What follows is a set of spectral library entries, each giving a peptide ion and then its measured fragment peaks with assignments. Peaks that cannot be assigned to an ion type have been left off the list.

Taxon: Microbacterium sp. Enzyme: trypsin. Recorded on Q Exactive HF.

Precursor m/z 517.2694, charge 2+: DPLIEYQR
mz:86.097, rel:1.000, label:L/I immonium
mz:175.119, rel:0.114, label:y1
mz:185.092, rel:0.491, label:a2
mz:213.086, rel:0.583, label:b2
mz:326.171, rel:0.571, label:b3
mz:466.241, rel:0.366, label:y3
mz:595.282, rel:0.824, label:y4
mz:708.365, rel:0.919, label:y5
mz:821.451, rel:0.482, label:y6
Certainty: high, 99%

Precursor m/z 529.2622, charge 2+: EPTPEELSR
mz:74.061, rel:0.476, label:T immonium
mz:86.097, rel:0.818, label:L/I immonium
mz:175.119, rel:0.237, label:y1
mz:199.108, rel:0.199, label:a2
mz:201.123, rel:0.276, label:int LS
mz:209.093, rel:0.151, label:b2-H2O
mz:227.102, rel:0.166, label:b2
mz:262.152, rel:0.210, label:y2
mz:365.687, rel:0.501, label:y6²⁺
mz:504.277, rel:0.499, label:y4
mz:730.368, rel:1.000, label:y6
Certainty: high, 99%